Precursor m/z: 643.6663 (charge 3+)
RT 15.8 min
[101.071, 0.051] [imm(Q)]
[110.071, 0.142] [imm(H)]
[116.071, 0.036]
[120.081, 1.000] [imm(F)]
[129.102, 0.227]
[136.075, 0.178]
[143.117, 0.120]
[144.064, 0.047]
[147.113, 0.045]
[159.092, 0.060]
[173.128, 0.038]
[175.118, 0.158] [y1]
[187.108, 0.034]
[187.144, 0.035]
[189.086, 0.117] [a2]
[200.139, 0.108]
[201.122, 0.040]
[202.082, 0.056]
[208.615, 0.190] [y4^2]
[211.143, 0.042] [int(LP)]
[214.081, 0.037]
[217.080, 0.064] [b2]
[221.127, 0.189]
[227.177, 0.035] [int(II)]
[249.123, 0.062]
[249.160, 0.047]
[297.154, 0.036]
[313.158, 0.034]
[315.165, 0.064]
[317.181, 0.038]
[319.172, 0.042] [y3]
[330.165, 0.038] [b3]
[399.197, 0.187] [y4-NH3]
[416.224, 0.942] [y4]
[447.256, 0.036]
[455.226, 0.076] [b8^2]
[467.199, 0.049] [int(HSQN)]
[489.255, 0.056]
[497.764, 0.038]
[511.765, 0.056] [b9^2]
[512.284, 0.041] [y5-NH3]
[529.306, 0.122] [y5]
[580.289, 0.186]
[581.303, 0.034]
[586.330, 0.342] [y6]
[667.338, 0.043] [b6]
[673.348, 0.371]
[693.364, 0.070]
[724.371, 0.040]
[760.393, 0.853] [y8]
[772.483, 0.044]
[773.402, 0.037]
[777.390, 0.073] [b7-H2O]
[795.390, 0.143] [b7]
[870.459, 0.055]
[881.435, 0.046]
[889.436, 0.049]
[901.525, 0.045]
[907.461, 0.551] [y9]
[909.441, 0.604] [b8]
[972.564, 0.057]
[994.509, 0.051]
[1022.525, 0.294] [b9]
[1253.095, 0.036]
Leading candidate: DTIIHSQNIFSSGLPGSR
Confidence: 99%
PTMs: none
Molecular formula: C83H133N25O28
Error: +1.0 ppm
Intensity explained: 69%
Protein: Rap-GAP domain-containing protein DDB_G0281809 (DDB_G0281809, Q54TK4)
Position in protein: 608-625
Order not fixed by the main ion series: D1-T2, I4-S6, G16-S17

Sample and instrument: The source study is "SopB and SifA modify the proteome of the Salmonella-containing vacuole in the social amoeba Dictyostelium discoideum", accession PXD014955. The study covers Dictyostelium discoideum and Salmonella enterica subsp. enterica serovar Typhimurium str. 14028S. Sample details: fraction: gel slice 2. Protein cleavage by trypsin. Run on Q Exactive, fragmented with HCD.